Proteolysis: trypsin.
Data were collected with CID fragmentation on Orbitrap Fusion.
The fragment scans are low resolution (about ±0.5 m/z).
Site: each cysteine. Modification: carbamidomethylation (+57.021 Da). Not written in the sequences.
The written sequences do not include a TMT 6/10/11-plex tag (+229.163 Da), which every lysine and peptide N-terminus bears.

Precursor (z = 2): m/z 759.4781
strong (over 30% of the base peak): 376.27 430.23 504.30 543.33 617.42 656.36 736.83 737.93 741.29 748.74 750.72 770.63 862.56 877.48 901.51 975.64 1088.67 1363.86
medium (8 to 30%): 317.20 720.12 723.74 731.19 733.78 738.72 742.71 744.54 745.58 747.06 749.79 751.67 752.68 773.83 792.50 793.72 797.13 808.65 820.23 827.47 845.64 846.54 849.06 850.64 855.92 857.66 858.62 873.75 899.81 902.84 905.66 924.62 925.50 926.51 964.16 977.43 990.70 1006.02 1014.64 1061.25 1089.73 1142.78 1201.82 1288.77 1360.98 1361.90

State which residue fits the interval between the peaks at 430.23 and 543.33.
The separation is 113.10, consistent with leucine or isoleucine (L/I) at residue mass 113.08.

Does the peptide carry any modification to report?
Nope.

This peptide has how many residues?
Length: 9 residues.

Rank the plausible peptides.
SLLLNMLQK
Chance of being right: 0.99

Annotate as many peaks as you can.
376.27 y_1 +K; 504.30 y_2 +Q; 617.42 y_3 +L; 862.56 y_5 +NM; 975.64 y_6 +L; 1088.67 y_7 +L; 1201.82 y_8 +L; 317.20 b_1 +S; 430.23 b_2 +L; 543.33 b_3 +L; 656.36 b_4 +L; 770.63 b_5 +N; 901.51 b_6 +M; 1014.64 b_7 +L; 1142.78 b_8 +Q; 750.72 precursor-18^2; 1089.73 y_7+i